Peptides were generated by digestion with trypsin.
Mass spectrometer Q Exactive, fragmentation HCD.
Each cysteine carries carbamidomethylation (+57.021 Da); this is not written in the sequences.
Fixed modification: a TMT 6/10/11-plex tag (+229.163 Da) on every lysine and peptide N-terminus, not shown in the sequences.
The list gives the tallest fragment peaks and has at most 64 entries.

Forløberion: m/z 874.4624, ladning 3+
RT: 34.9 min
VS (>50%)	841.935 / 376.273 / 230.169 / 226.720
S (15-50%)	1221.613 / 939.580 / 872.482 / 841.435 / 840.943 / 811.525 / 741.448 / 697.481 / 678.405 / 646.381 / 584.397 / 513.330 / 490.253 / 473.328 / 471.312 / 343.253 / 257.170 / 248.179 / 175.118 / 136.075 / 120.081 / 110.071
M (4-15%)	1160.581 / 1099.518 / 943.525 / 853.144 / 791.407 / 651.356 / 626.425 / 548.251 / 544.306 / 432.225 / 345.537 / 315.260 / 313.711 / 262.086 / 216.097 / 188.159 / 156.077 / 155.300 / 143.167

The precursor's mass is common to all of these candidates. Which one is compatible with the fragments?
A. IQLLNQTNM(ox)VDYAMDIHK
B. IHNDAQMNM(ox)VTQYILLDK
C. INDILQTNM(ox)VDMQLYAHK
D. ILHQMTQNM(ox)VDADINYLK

A, that is, IQLLNQTNM(ox)VDYAMDIHK.

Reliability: almost certain
Interpreted peaks: imm. H 110.071 | imm. Y 136.075 | TN internal 216.097 | intact tag 230.169 | y(2)^2 257.170 | NM(ox) internal 262.086 | y(3)^2 313.711 | a(1) 315.260 | b(1) 343.253 | y(1) 376.273 | b(2) 471.312 | y(2) 513.330 | b(3) 584.397 | y(3) 626.425 | b(4) 697.481 | y(4) 741.448 | b(5) 811.525 | precursor-CH4SO^3 853.144 | y(5) 872.482 | b(6) 939.580 | y(6) 943.525 | y(8) 1221.613